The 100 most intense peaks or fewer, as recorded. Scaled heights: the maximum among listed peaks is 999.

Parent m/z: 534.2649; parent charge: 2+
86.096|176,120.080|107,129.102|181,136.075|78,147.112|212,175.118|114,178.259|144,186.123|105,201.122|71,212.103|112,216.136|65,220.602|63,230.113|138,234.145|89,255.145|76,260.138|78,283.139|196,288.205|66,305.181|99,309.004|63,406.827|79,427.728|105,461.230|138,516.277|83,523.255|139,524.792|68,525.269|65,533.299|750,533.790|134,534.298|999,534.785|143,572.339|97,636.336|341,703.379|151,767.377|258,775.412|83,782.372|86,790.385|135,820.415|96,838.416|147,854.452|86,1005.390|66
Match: AGTAMLAM(ox)SAK
Chance of being right: 99%
PTMs: oxidation on M8
Chemical formula: C43H78N12O15S2
Calculated mass: 1066.5151 Da
Error: +0.1 ppm
Matched intensity: 38%
Backbone bonds with an ion: 6 of 10
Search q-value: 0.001
Residues the ladder does not order: A1-T3, A7-M8, S9-A10
Fragment annotation:
- immonium L/I, 86.096
- y1-18, 129.102
- y1, 147.112
- y2-17, 201.122
- b3-18, 212.103
- b3, 230.113
- b4-18, 283.139
- y3, 305.181
- y9-18^2, 461.230
- y5, 523.255
- y6-64, 572.339
- y6, 636.336
- y7-64, 703.379
- y7, 767.377
- y8, 838.416

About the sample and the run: Digestion was done with trypsin. Method used for fragmentation: HCD.